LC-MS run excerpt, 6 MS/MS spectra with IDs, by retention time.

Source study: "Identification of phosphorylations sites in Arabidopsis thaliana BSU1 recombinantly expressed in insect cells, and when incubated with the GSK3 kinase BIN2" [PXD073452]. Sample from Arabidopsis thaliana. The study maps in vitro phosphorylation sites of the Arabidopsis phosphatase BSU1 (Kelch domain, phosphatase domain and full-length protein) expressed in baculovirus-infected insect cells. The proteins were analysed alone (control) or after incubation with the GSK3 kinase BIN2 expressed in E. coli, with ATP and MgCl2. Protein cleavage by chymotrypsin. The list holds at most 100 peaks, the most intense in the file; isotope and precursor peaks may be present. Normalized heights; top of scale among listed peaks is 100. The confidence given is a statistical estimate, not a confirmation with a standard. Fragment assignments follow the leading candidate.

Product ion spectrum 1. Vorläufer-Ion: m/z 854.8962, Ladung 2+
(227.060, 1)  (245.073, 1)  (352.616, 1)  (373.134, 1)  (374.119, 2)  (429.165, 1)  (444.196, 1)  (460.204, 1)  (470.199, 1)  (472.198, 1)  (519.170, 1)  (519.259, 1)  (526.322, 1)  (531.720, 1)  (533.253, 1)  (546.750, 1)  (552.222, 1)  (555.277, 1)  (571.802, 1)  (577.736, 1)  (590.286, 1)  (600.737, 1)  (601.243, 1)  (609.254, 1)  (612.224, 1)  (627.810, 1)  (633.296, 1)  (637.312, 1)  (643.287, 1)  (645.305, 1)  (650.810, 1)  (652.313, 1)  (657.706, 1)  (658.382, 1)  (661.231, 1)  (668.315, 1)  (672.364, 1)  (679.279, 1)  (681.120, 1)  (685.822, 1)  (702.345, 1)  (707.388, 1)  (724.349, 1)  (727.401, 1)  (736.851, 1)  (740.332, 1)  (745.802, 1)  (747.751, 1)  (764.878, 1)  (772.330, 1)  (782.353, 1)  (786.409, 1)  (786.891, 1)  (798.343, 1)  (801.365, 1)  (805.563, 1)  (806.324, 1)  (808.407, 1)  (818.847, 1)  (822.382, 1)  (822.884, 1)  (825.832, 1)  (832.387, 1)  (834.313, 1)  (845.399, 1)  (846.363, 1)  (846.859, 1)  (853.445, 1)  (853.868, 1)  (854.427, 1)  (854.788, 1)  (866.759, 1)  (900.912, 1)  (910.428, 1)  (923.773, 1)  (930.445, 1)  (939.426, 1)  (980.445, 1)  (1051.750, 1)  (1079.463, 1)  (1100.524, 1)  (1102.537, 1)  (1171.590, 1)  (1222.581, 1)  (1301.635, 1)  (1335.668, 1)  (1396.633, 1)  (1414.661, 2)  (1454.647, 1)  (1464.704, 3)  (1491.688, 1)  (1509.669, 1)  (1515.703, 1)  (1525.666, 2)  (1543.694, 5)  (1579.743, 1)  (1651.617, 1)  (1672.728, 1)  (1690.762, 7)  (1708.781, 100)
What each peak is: prec = 1708.781 | b13 = 1543.694 | y12 = 1464.704 | b12 = 1414.661 | b13-H2O = 1525.666 | b3 = 374.119 | y13 = 1579.743 | b11++ = 650.810 | y8 = 980.445 | b12-H2O = 1396.633 | y11 = 1335.668 | a13 = 1515.703 | y12-NH3++ = 724.349 | b5 = 601.243 | b2 = 245.073 | y10 = 1222.581 | b9 = 1100.524 | y7-H2O = 806.324 | y5 = 609.254
Peptide: EDEINKRTNAENEF, 0.90
Taxon: Homo sapiens

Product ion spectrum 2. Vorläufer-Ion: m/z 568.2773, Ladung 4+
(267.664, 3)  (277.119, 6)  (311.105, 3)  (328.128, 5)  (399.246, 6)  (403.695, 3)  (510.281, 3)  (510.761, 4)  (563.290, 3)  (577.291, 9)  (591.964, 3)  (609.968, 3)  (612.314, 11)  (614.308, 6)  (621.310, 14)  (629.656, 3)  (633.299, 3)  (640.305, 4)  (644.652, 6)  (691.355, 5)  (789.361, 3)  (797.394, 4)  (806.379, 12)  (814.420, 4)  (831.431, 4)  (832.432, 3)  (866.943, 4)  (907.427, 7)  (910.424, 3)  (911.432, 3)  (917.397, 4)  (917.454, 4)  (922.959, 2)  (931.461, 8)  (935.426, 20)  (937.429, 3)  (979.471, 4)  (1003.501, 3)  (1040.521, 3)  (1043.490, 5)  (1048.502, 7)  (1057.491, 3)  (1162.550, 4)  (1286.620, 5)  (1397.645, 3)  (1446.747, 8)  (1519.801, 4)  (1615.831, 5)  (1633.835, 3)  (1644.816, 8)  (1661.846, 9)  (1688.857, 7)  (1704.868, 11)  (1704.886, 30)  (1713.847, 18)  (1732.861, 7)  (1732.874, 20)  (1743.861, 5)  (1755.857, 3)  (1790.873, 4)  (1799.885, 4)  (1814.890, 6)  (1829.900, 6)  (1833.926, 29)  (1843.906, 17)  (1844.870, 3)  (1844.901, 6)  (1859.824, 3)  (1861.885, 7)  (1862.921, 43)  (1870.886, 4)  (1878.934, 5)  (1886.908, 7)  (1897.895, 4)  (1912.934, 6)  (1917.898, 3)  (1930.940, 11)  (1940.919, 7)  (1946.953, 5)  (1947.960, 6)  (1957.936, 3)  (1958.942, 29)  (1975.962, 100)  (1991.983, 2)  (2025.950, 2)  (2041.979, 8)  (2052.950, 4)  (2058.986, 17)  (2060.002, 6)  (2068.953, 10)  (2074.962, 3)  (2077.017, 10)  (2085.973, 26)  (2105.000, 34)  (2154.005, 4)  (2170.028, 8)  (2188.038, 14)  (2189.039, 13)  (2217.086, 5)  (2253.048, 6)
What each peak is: b16 = 1975.962 | b17 = 2105.000 | a14 = 1704.886 | b16-NH3 = 1958.942 | b14 = 1732.874 | b7 = 935.426 | b15-H2O = 1843.906 | b15+++ = 621.310 | b6 = 806.379 | a17 = 2077.017 | b13 = 1661.846 | b11 = 1446.747 | b15++ = 931.461 | b13-NH3 = 1644.816 | a7 = 907.427 | b8 = 1048.502 | b15-H2O 13C = 1844.901 | y2-H2O = 277.119 | b3 = 399.246 | a16 = 1947.960 | b5 = 691.355 | b14++ = 866.943 | b13++ = 831.431 | b16-H2O++ = 979.471 | b9 = 1162.550 | a13 = 1633.835 | b6-NH3 = 789.361 | b15-NH3 = 1844.870 | b16-H2O = 1957.936 | b6++ = 403.695 | y17++ = 1057.491 | b15-NH3++ = 922.959
Peptide: RNKYEDEINKRTNAENEF, 0.99
Taxon: Homo sapiens

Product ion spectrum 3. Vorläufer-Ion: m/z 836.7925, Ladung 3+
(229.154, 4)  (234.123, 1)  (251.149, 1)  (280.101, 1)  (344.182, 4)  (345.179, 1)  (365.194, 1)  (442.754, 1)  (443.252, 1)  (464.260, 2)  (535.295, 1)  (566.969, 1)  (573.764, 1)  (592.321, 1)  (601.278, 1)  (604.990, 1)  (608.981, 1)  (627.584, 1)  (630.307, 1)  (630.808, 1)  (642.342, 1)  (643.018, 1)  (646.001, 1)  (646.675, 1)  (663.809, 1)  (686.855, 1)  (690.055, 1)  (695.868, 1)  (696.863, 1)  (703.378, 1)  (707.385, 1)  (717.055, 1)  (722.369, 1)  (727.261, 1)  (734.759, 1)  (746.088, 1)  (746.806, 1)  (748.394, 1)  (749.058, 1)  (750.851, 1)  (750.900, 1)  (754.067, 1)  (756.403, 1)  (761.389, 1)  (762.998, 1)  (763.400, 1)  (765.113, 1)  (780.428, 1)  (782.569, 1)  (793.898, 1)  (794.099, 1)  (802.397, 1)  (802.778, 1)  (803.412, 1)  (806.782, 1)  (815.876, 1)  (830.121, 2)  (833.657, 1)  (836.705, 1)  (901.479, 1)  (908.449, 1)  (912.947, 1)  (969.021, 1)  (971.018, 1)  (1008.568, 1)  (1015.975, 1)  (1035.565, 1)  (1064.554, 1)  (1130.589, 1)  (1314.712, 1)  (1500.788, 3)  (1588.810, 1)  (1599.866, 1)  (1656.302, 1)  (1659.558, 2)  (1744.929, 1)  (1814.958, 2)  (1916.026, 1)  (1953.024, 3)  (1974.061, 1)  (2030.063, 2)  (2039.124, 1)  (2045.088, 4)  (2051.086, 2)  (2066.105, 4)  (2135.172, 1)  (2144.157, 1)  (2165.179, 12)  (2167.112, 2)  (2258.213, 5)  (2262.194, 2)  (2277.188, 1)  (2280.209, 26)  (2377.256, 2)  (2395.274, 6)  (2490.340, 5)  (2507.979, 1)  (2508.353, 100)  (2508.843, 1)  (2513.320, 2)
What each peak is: prec = 2508.353 | b20 = 2280.209 | b19 = 2165.179 | y21 = 2395.274 | y20 = 2258.213 | b18 = 2066.105 | y3 = 344.182 | y2 = 229.154 | y18 = 2045.088 | b13 = 1500.788 | b17 = 1953.024 | b20-H2O = 2262.194 | b21 = 2377.256 | b4 = 464.260 | b13++ = 750.900 | b3 = 365.194 | y17 = 1974.061 | b2 = 251.149 | y19 = 2144.157 | b5 = 535.295 | y4 = 443.252 | b11++ = 630.307 | b12++ = 686.855 | b6 = 592.321 | y9 = 1008.568 | b11++ 13C = 630.808
Peptide: IHNVAGVC[Carbamidomethyl]HRDLKPQNLLVDPL, 0.99

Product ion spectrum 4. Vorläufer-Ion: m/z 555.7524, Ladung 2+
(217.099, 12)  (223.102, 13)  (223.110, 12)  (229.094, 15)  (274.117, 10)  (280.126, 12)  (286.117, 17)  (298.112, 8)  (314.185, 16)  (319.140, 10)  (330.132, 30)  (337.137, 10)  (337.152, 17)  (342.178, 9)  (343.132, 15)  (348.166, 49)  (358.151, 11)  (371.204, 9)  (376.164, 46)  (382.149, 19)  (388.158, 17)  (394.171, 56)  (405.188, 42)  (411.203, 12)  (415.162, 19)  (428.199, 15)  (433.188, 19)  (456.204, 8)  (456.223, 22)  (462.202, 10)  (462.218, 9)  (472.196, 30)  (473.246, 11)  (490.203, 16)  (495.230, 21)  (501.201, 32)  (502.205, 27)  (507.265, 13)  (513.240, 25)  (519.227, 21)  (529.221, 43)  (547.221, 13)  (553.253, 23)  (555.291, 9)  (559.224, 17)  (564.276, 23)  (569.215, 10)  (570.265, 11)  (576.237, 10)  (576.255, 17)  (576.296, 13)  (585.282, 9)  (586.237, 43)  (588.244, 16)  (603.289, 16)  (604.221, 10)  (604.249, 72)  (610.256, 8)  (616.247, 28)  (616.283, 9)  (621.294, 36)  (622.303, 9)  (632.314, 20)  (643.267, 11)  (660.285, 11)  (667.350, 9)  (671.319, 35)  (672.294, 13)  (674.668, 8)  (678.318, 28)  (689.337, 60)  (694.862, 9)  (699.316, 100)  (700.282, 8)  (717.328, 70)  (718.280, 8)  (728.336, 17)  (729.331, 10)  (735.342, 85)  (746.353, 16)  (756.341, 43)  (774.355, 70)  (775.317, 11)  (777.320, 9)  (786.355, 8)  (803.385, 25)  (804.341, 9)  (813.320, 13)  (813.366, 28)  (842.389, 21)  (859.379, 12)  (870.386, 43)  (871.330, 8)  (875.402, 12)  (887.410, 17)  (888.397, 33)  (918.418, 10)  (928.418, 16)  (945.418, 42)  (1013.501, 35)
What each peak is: b10-H2O = 699.316 | y10 = 735.342 | b9 = 604.249 | b11 = 774.355 | b10 = 717.328 | a10 = 689.337 | y5 = 394.171 | a5 = 348.166 | b5 = 376.164 | b9-H2O = 586.237 | b11-H2O = 756.341 | b8-H2O = 529.221 | b13-H2O = 870.386 | b14 = 945.418 | a6 = 405.188 | y8 = 621.294 | b13 = 888.397 | b7-H2O = 472.196 | b12-H2O = 813.366 | y9 = 678.318 | y7 = 564.276 | b6 = 433.188 | a9 = 576.255 | y4 = 337.152 | b7 = 490.203 | a11 = 746.353 | b4 = 229.094 | b8 = 547.221 | y6 = 507.265 | y2 = 223.110 | y3 = 280.126 | b5-H2O = 358.151 | y4-H2O = 319.140
Peptide: GGGGFGGGGIGGGGF, 0.99
Taxon: Homo sapiens

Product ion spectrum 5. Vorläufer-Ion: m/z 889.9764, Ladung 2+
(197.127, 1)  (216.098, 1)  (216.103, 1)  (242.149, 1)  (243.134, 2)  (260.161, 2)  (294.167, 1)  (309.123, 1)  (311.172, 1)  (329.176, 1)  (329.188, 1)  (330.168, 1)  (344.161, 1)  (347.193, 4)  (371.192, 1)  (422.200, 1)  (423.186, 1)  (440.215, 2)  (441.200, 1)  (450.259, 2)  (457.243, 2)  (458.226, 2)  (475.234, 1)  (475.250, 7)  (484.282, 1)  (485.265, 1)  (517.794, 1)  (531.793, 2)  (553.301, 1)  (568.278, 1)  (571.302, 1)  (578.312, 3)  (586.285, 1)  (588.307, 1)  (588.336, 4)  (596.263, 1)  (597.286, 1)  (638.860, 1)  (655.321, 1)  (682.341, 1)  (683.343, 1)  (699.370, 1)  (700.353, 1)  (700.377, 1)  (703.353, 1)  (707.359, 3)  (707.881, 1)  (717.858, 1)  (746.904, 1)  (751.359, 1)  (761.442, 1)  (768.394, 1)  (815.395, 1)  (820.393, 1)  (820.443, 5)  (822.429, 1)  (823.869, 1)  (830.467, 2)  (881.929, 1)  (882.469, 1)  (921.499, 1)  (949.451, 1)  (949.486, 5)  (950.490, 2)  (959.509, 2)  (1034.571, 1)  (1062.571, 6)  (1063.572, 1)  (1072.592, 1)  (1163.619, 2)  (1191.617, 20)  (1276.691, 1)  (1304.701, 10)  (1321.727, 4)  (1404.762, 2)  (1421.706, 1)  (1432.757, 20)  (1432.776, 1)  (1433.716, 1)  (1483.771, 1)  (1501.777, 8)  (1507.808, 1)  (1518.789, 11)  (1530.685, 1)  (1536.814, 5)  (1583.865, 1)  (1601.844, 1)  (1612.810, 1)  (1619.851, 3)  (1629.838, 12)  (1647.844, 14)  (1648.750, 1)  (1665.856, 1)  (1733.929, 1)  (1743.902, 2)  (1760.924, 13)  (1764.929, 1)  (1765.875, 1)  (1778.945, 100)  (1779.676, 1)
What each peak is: prec = 1778.945 | b10 = 1191.617 | b12 = 1432.757 | b14 = 1647.844 | b14-H2O = 1629.838 | b11 = 1304.701 | b13-H2O = 1501.777 | y4 = 475.250 | b9 = 1062.571 | b7 = 820.443 | b8 = 949.486 | y3 = 347.193 | y5 = 588.336 | b5 = 578.312 | b6 = 707.359 | a14 = 1619.851 | a10 = 1163.619 | a12 = 1404.762 | y4-H2O = 457.243 | y4-NH3 = 458.226 | b9++ = 531.793 | y7 = 830.467 | b8 13C = 950.490 | y2 = 260.161 | y2-NH3 = 243.134 | b4 = 450.259 | y8 = 959.509 | y6-H2O = 699.370 | y3-NH3 = 330.168 | internal QEL = 371.192 | y2-H2O = 242.149 | a8 = 921.499 | y9 = 1072.592 | y6-H2O 13C = 700.377 | internal QS = 216.098 | y6-NH3 = 700.353 | b9 13C = 1063.572 | b12-H2O++ = 707.881 | internal ELEI = 485.265 | b2 = 294.167 | a9 = 1034.571
Peptide: RHGVQELEIELQSQL, 0.99
Taxon: Homo sapiens

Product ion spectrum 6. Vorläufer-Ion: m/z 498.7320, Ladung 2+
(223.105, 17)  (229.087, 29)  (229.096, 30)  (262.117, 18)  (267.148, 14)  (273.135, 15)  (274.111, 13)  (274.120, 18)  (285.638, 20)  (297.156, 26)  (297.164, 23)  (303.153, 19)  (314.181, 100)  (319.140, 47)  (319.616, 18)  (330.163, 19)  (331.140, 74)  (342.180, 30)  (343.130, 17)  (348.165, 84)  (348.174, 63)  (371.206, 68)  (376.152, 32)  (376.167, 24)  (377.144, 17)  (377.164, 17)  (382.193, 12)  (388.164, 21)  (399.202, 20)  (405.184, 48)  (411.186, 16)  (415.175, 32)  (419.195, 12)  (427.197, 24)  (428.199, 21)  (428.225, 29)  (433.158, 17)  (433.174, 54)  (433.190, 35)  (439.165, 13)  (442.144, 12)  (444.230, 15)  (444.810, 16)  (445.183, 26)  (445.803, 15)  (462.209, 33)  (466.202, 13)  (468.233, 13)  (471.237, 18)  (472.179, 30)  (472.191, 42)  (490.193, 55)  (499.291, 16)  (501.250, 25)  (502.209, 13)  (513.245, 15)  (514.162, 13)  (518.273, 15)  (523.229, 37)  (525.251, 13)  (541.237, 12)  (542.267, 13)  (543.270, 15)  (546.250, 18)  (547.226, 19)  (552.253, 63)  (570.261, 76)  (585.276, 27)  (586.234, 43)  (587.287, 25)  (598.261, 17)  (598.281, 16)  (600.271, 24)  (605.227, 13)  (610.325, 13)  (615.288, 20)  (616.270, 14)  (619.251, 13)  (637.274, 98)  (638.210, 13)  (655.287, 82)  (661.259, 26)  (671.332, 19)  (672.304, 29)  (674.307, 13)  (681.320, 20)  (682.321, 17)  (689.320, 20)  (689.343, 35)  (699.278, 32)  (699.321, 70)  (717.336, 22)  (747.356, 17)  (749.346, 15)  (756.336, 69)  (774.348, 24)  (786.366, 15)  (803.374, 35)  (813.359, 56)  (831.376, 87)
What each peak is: a5 = 314.181 | b12 = 831.376 | y8 = 655.287 | b9 = 570.261 | b10-H2O = 699.321 | b11-H2O = 756.336 | a6 = 371.206 | b9-H2O = 552.253 | b12-H2O = 813.359 | internal GGGF = 319.140 | b4 = 229.096 | b5 = 342.180 | y4 = 427.197 | b11 = 774.348 | b10 = 717.336 | b6 = 399.202 | y3-H2O = 262.117 | y7 = 598.261 | y2 = 223.105 | b8 = 513.245 | a9 = 542.267 | y6 = 541.237
Peptide: GGGGIGGGGFGGF, 0.99
Taxon: Homo sapiens